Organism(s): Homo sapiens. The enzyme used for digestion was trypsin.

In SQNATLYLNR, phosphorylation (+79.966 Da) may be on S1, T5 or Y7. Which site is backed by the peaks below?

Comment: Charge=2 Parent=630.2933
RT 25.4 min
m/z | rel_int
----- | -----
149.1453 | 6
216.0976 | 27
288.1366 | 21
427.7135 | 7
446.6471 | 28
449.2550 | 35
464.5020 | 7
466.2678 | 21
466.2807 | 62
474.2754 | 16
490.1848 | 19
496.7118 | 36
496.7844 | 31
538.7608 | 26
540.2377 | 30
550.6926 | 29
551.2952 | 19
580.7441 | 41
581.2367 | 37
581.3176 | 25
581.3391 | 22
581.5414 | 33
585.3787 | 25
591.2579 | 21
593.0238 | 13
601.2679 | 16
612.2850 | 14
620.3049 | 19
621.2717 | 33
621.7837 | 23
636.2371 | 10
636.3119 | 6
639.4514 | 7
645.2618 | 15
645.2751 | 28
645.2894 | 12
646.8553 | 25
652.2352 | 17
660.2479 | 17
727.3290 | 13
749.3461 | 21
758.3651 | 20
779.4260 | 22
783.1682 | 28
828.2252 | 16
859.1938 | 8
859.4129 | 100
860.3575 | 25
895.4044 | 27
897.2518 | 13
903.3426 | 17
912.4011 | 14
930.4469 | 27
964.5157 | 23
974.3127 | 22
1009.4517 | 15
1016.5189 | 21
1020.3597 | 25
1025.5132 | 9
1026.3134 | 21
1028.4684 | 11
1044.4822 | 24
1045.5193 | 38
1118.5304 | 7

The observation of y4 at 645.2751 and y5 at 758.3651 is consistent with Y7 and inconsistent with T5. Agreement with b2 at 216.0976, y4 at 645.2751 and y6 at 859.4129 is found for Y7 but not for S1. The modified site is Y7, giving SQNATLY[Phospho]LNR.

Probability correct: 99%
Fragment annotation:
859.4129 y6
645.2751 y4
216.0976 b2
930.4469 y7
1044.4822 y8
621.7837 prec-NH3 2+
758.3651 y5